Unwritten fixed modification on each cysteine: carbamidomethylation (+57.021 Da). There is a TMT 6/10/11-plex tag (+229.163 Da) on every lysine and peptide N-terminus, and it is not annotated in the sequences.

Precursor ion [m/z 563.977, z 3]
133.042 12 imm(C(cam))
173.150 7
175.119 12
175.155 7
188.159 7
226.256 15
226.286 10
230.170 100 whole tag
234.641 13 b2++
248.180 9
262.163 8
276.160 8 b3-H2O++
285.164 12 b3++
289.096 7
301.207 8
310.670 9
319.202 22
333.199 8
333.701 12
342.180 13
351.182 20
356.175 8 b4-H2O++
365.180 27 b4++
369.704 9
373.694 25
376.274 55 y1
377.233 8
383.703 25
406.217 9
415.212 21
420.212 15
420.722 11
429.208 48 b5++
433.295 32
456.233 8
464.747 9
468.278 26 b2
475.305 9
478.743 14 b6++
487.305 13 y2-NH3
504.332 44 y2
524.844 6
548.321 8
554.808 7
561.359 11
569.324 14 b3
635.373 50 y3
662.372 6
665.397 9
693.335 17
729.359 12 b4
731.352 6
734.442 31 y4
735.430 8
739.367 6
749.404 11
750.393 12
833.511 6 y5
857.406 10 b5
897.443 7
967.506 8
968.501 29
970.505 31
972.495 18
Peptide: THTCQVVMQK - secure, 99%
Mods: only the fixed ones
Elemental formula: C66[13C]8H126N18[15N]2O20S2
Matched intensity: 48%
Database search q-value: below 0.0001
Protein: Zinc finger protein 280D (ZNF280D, Q6N043)
Residues whose order the peaks leave open: T1-H2

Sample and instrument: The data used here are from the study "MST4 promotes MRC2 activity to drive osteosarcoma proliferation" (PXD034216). The sample material stems from Homo sapiens. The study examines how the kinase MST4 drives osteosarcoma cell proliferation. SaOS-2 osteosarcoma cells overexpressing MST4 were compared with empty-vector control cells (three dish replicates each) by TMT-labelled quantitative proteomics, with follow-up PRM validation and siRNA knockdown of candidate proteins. The sample: strain: SaOS-2; material: osteosarcoma cells; tmt mix: MST4 overexpression and empty vector control, three replicates each. Proteolysis: trypsin. Tandem mass spectra were obtained on Orbitrap Fusion by means of HCD fragmentation.